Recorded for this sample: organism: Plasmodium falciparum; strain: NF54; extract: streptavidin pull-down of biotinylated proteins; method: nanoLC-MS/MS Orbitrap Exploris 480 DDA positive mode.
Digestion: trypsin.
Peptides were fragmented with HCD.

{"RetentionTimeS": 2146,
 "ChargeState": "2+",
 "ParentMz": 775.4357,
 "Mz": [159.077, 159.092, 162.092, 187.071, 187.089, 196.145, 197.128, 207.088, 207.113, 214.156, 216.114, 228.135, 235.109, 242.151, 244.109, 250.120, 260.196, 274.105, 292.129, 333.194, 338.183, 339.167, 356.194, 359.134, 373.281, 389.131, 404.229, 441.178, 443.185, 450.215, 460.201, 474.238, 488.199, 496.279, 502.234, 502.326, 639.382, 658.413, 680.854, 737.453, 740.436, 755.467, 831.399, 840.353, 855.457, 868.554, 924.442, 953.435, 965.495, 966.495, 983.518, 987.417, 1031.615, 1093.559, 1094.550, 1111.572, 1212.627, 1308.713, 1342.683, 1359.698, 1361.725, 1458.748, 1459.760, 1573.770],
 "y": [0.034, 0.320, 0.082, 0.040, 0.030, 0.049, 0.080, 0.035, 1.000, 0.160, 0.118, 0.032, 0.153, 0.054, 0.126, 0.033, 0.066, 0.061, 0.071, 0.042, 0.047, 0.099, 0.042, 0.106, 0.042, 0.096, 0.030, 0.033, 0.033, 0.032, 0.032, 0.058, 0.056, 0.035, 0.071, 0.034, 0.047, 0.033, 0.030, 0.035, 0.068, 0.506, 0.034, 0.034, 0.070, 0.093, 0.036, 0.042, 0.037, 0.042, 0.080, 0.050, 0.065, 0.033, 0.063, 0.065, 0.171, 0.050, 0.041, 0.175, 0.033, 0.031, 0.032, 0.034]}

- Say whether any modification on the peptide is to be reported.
  No, none to report.

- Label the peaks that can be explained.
  * 260.196 = y2 +IK
* 658.413 = y6
* 755.467 = y7 +P
* 868.554 = y8 +L
* 1031.615 = y9 +Y
* 1308.713 = y11 +NY
* 242.151 = b2 +QI
* 356.194 = b3 +N
* 737.453 = y7-H2O
* 338.183 = b3-H2O
* 339.167 = b3-NH3
* 502.234 = b4-NH3
* 214.156 = a2
* 441.178 = NYY internal
* 496.279 = PPTLS internal

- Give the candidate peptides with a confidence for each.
  QINYYLPPTLSIK
Certainty: 0.98
Further peaks fit a co-eluting peptide: SFGWDASDVFTQQDTHELLK [z=3] - b2 235.109, b3 292.129, y3 373.281, y4 502.326, y5 639.382, y6 740.436, y7 855.457, y8 983.518, y9 1111.572, y10 1212.627, y11 1359.698